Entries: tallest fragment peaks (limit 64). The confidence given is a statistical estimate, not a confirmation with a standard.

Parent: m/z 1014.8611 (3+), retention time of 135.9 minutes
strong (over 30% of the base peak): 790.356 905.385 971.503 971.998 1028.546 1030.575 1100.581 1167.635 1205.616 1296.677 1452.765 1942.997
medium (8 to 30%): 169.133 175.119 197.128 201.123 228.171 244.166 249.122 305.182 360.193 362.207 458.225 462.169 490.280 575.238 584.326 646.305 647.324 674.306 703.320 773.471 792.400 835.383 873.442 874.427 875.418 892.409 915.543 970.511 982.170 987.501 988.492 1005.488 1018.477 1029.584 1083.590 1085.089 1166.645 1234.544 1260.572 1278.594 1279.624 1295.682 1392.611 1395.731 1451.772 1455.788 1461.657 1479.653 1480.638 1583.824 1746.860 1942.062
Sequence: VKDDSESLLLPVYMGVEHN[Deamidated]AASWLVLR
Match confidence: firm, 98%
Calculated mass: 3041.5532 Da
Error: +2.7 ppm
Matched intensity: 52%
Protein: Major outer membrane protein (Bd0427, Q6MQN4)
Location: 259-285
Precursor neutral mass: 3041.561 Da
Order not shown by the fragments: V1-K2, S5-E6, S7-L8, P11-V12, S22-L26
Identified fragments: internal PV-CO 169.133 | y1 175.119 | internal PV 197.128 | internal SL 201.123 | b2 228.171 | internal PVY 360.193 | b4 458.225 | y10²⁺ 584.326 | a6 646.305 | internal PVYMGV 647.324 | b6 674.306 | y6 773.471 | y14²⁺ 792.400 | b8 874.427 | y8 915.543 | y17²⁺ 971.998 | b9 987.501 | y18²⁺ 1028.546 | y9 1030.575 | y19²⁺ 1085.089 | b10 1100.581 | y10 1167.635 | y11-NH3 1279.624 | y11 1296.677 | y12 1395.731 | y13 1452.765 | y14 1583.824 | y15 1746.860 | y17 1942.997

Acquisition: Conditions of this sample: organism: Bdellovibrio bacteriovorus; material: cells; extract: whole cell extract; method: Q Exactive, HCD, 120 min gradient. Peptides were generated by digestion with trypsin. Tandem mass spectra were obtained by HCD.